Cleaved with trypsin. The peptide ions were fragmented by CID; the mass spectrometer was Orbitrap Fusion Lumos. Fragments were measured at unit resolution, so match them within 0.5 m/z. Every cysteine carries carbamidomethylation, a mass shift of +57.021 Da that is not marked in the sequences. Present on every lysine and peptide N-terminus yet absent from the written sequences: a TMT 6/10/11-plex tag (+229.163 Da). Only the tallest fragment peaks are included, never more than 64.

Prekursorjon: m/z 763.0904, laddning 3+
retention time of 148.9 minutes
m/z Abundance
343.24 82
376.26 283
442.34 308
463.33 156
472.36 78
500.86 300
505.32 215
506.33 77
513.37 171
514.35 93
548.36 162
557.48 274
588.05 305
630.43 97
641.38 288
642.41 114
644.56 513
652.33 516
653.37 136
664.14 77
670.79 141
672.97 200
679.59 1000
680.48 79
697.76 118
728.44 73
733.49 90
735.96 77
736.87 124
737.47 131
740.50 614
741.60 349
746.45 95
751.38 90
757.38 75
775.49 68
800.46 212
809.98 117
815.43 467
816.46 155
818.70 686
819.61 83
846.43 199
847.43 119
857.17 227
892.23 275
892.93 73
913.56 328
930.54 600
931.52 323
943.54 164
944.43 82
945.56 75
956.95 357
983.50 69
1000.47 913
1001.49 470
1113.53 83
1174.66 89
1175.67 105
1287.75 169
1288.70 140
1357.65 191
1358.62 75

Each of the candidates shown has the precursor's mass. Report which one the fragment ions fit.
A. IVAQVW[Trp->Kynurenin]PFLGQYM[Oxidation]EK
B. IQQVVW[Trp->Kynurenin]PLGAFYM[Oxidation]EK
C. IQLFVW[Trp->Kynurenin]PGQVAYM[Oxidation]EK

It is A, IVAQVW[Trp->Kynurenin]PFLGQYM[Oxidation]EK.

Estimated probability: 90%
Peak assignments: 376.26 is y1, 505.32 is y2, 652.33 is y3, 815.43 is y4, 943.54 is y5, 472.36 is y5²⁺, 1000.47 is y6, 500.86 is y6²⁺, 1113.53 is y7, 557.48 is y7²⁺, 1357.65 is y9, 679.59 is y9²⁺, 343.24 is b1, 442.34 is b2, 513.37 is b3, 641.38 is b4, 740.50 is b5, 930.54 is b6, 1174.66 is b8, 588.05 is b8²⁺, 1287.75 is b9, 644.56 is b9²⁺, 672.97 is b10²⁺, 736.87 is b11²⁺, 818.70 is b12²⁺, 892.23 is b13²⁺, 956.95 is b14²⁺, 983.50 is y6-NH3, 548.36 is y7-H2O²⁺, 913.56 is b6-NH3, 664.14 is b10-H2O²⁺, 757.38 is precursor-H2O³⁺, 506.33 is y2 13C, 642.41 is b4 13C, 653.37 is y3 13C, 741.60 is b5 13C, 816.46 is y4 13C, 931.52 is b6 13C, 944.43 is y5 13C, 1001.49 is y6 13C, 1288.70 is b9 13C, 1358.62 is y9 13C